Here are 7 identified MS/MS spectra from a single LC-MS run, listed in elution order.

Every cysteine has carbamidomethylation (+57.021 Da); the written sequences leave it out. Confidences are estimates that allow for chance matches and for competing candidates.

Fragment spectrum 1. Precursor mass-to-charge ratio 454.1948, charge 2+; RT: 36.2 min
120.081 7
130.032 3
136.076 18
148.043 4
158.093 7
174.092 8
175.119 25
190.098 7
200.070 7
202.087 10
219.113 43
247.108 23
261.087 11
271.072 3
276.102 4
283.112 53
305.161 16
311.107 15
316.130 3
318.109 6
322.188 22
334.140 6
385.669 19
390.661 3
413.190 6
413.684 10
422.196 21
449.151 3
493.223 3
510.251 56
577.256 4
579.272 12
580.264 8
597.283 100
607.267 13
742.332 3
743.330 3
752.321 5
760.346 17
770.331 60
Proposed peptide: M[+15.9949]YSGMFR
Chance of being right: 0.99
Runners-up: -
Mass error: +2.5 ppm
Fragment assignments: y1 (175.119), y2 (322.188), y4 (510.251), y5 (597.283), y6 (760.346), b2 (311.107), y1-NH3 (158.093), y2-NH3 (305.161), y4-NH3 (493.223), y5-H2O (579.272), y6-H2O (742.332), b2-CH4SO (247.108), b3-CH4SO (334.140), a2 (283.112), prec-CH4SO²⁺ (422.196), int SGM (276.102), Imm-F (120.081), Imm-Y (136.076)

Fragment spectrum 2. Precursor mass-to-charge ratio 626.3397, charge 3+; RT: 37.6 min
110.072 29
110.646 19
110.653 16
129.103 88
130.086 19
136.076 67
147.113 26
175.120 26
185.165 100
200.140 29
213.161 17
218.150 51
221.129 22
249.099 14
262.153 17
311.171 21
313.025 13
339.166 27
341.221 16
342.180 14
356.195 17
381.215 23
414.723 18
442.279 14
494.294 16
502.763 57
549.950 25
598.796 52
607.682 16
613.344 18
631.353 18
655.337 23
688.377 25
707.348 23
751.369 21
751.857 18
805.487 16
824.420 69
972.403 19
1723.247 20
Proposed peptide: IVQNILGNEHQHLYAK
Chance of being right: 0.99
Runners-up: -
Mass error: +0.9 ppm
Fragment assignments: y1 (147.113), y2 (218.150), y3 (381.215), y4 (494.294), y5 (631.353), y10²⁺ (598.796), y11²⁺ (655.337), b2 (213.161), b3 (341.221), y1-H2O (129.103), y1-NH3 (130.086), y2-H2O (200.140), y14-NH3²⁺ (824.420), a2 (185.165), int VQN (342.180), int QNI (356.195), Imm-H (110.072), Imm-Y (136.076)

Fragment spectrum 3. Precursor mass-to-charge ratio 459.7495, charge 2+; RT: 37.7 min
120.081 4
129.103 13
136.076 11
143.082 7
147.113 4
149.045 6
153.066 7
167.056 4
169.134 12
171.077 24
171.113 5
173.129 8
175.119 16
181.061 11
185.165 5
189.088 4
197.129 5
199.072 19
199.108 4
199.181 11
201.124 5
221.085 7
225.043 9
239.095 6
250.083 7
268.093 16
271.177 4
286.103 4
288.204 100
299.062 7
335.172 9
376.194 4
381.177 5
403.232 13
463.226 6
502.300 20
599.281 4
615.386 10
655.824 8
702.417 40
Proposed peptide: [+42.0106]-SSSLVDIR
Chance of being right: 0.99
Runners-up: -
Mass error: +2.9 ppm
Fragment assignments: y1 (175.119), y2 (288.204), y3 (403.232), y4 (502.300), y5 (615.386), y6 (702.417), y2-NH3 (271.177), b2-H2O (199.072), b3-H2O (286.103), a2 (189.088), int SL-CO (173.129), int SL (201.124)

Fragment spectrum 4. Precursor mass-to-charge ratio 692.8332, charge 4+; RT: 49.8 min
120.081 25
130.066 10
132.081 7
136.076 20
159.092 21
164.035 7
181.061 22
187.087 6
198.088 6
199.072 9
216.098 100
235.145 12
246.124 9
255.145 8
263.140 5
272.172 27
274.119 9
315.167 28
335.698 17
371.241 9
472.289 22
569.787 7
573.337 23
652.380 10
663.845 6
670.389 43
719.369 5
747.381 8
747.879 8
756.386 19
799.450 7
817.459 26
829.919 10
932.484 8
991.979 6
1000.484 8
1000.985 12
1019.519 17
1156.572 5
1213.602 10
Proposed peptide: SQVYSWGSNTFGQLGHSDFPTTVPR
Chance of being right: 0.99
Runners-up: -
Mass error: +1.7 ppm
Fragment assignments: y2 (272.172), y3 (371.241), y4 (472.289), y5 (573.337), y6 (670.389), y6²⁺ (335.698), y7 (817.459), y8 (932.484), y9 (1019.519), y10 (1156.572), y11 (1213.602), y12²⁺ (663.845), y14²⁺ (756.386), y15²⁺ (829.919), b2 (216.098), b3 (315.167), y2-NH3 (255.145), y6-H2O (652.380), y7-H2O (799.450), y10-H2O²⁺ (569.787), y14-H2O²⁺ (747.381), y14-NH3²⁺ (747.879), y19-H2O²⁺ (1000.484), y19-NH3²⁺ (1000.985), b2-H2O (198.088), b2-NH3 (199.072), int VY-CO (235.145), int SW-CO (246.124), int VY (263.140), int SW (274.119), Imm-F (120.081), Imm-Y (136.076), Imm-W (159.092)

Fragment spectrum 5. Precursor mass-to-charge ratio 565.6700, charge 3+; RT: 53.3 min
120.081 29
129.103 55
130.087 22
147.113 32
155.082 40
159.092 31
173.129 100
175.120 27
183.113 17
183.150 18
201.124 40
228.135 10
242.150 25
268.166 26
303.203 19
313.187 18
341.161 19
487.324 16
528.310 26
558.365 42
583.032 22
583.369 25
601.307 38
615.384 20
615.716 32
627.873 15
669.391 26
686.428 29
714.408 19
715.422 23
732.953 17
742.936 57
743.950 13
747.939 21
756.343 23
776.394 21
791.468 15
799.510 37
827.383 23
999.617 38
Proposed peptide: LPGWGGKTVLQAALGVK
Chance of being right: 0.99
Runners-up: -
Mass error: +0.1 ppm
Fragment assignments: y1 (147.113), y3 (303.203), y5 (487.324), y6 (558.365), y7 (686.428), y8 (799.510), y10 (999.617), y14²⁺ (714.408), y15²⁺ (742.936), y16²⁺ (791.468), b3 (268.166), y1-H2O (129.103), y1-NH3 (130.087), y7-NH3 (669.391), a2 (183.150), int ALG (242.150), int LQA (313.187), int PGW (341.161), Imm-W (159.092)

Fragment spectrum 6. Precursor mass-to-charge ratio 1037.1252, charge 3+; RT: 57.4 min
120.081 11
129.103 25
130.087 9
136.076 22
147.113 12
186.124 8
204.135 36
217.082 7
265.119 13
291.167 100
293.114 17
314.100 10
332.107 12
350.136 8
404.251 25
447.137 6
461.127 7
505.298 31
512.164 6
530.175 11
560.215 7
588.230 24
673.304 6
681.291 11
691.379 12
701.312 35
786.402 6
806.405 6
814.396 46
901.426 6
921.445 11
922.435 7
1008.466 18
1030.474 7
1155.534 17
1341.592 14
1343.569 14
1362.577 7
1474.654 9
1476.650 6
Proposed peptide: MMGNGVLLSEDDTIYEGEFSDDWTLSGK
Chance of being right: 0.90
Runners-up: -
Mass error: -1.4 ppm
Fragment assignments: y1 (147.113), y2 (204.135), y3 (291.167), y4 (404.251), y5 (505.298), y6 (691.379), y7 (806.405), y9 (1008.466), y10 (1155.534), y12 (1341.592), y1-H2O (129.103), y1-NH3 (130.087), y2-H2O (186.124), int SE (217.082), int YE-CO (265.119), int YE (293.114), int SED-H2O (314.100), int SED (332.107), int YEG (350.136), int SEDD (447.137), Imm-F (120.081), Imm-Y (136.076)

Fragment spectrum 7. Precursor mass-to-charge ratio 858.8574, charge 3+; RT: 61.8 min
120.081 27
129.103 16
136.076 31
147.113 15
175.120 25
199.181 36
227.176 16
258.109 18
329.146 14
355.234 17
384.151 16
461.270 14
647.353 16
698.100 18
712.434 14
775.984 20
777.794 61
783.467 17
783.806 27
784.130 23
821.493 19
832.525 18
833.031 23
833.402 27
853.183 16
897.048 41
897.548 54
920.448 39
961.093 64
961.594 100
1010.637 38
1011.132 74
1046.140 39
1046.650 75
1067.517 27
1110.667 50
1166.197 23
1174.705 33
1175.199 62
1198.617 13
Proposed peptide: LLQEAVKEIKSYLKRIFQLVR
Chance of being right: 0.90
Runners-up: -
Mass error: +3.2 ppm
Fragment assignments: y1 (175.120), y12²⁺ (775.984), y13²⁺ (832.525), y14²⁺ (897.048), y15²⁺ (961.093), y16²⁺ (1010.637), y17²⁺ (1046.140), y18²⁺ (1110.667), y19²⁺ (1174.705), y19³⁺ (783.467), b2 (227.176), b3 (355.234), y19-NH3²⁺ (1166.197), a2 (199.181), prec-NH3³⁺ (853.183), int QEA (329.146), Imm-F (120.081), Imm-Y (136.076), y19³⁺ 13C (783.806), y13²⁺ 13C (833.031), y14²⁺ 13C (897.548), y15²⁺ 13C (961.594), y16²⁺ 13C (1011.132), y17²⁺ 13C (1046.650), y19²⁺ 13C (1175.199)

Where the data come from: Taxon: Homo sapiens. Digest: trypsin. Fragmentation: HCD.